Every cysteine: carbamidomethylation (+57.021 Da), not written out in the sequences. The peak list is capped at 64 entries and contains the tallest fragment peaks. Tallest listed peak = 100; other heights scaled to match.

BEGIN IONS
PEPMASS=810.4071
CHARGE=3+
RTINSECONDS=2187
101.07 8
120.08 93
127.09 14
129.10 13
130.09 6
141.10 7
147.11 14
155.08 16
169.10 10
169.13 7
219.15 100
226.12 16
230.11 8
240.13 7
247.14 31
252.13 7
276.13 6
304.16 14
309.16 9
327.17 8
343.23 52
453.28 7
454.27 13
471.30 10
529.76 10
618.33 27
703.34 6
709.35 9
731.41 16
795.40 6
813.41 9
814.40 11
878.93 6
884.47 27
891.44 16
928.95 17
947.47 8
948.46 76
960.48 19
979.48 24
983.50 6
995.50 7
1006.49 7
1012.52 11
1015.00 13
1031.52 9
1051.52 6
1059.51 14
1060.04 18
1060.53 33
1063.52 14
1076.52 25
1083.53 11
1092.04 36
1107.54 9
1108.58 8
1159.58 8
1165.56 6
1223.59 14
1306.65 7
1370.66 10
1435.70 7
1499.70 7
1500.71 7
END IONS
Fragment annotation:
- y1 +K, 147.11
- y3 +PV, 343.23
- y4 +Q, 471.30
- y5 +M[Oxidation], 618.33
- y6 +I, 731.41
- y7 +C, 891.44
- y8 +G, 948.46
- y9 +Q, 1076.52
- y10 +F, 1223.59
- y11 +F, 1370.66
- y12 +E, 1499.70
- y13++ +K, 814.40
- y15++ +TQ, 928.95
- y16++ +T, 979.48
- y17++ +A, 1015.00
- y18++ +P, 1063.52
- y18+++, 709.35
- y19++ +G, 1092.04
- y20++ +F, 1165.56
- b2 +VF, 247.14
- b3 +G, 304.16
- y1-H2O, 129.10
- y1-NH3, 130.09
- y4-H2O, 453.28
- y4-NH3, 454.27
- y8-CH4SO, 884.47
- y9-CH4SO, 1012.52
- y10-CH4SO, 1159.58
- y11-CH4SO, 1306.65
- y12-CH4SO, 1435.70
- y16-CH4SO++, 947.47
- y17-NH3++, 1006.49
- y18-CH4SO++, 1031.52
- y19-CH4SO++, 1060.04
- a2, 219.15
- internal GP-CO, 127.09
- internal PA-CO, 141.10
- internal GP, 155.08
- internal PA, 169.10
- internal QP, 226.12
- internal TQ, 230.11
- internal FQ, 276.13
- internal GPAT, 327.17
- immonium Q, 101.07
- immonium F, 120.08
- y19-CH4SO++ isotope, 1060.53
- y12 isotope, 1500.71
Assignment: VFGPATTQKEFFQGCIM[Oxidation]QPVK
Estimated probability: 99%
Formula: C110H169N27O31S2
Calculated monoisotopic mass: 2428.1919 Da
Explained intensity: 86%
Bond coverage: 18 of 20
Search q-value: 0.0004
Stretches of unproven order: T7-Q8, P19-V20

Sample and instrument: Experimental condition: run type: standard; material: synthetic tryptic peptide pool. MS/MS on Orbitrap Fusion ETD, fragmentation by HCD. No biological sample was used; the peptides were synthesised.